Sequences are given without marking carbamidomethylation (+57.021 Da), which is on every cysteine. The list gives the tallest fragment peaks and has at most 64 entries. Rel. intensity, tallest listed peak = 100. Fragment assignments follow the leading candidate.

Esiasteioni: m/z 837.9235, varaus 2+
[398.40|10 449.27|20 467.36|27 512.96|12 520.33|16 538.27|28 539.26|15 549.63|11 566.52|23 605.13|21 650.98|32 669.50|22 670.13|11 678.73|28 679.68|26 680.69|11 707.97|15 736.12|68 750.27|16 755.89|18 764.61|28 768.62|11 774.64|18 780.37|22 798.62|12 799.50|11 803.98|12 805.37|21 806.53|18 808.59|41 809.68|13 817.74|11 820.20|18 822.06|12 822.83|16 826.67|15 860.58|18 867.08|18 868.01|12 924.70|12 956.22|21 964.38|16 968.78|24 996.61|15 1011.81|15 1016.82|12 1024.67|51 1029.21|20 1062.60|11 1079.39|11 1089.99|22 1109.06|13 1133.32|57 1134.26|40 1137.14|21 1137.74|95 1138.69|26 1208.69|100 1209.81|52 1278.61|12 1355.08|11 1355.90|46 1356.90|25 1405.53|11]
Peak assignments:
m/z 467.36: y4
m/z 538.27: y5 +A
m/z 780.37: y7 +EL
m/z 996.61: y9 +ES
m/z 398.40: b3 +LRQ
m/z 566.52: b5 +PA
m/z 808.59: b7 +LE
m/z 1024.67: b9 +SE
m/z 1137.74: b10 +L
m/z 1208.69: b11 +A
m/z 1355.90: b12 +F
m/z 736.12: b13 2+ +D
m/z 449.27: y4-H2O
m/z 520.33: y5-H2O
m/z 809.68: b7 13C
m/z 1138.69: b10 13C
m/z 1209.81: b11 13C
m/z 1356.90: b12 13C
Best candidate: LRQPALESELAFDGE, confident
Modified residues: none
Chemical formula: C73H115N19O26
Monoisotopic mass: 1673.8261 Da
Mass error: +3.8 ppm
Explained intensity: 45%
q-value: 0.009
Organism: Rhizobium leguminosarum
Precursor neutral mass: 1673.832 Da
Specificity: one end was not made by the enzyme

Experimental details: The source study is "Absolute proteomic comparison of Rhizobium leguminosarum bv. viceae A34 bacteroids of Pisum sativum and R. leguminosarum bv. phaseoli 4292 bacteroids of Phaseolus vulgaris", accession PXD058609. Experimental condition: material: root nodule bacteroids. Proteins were cut into peptides with trypsin. MS/MS on LTQ Orbitrap, fragmentation by CID. Fragment tolerance: 0.5 m/z.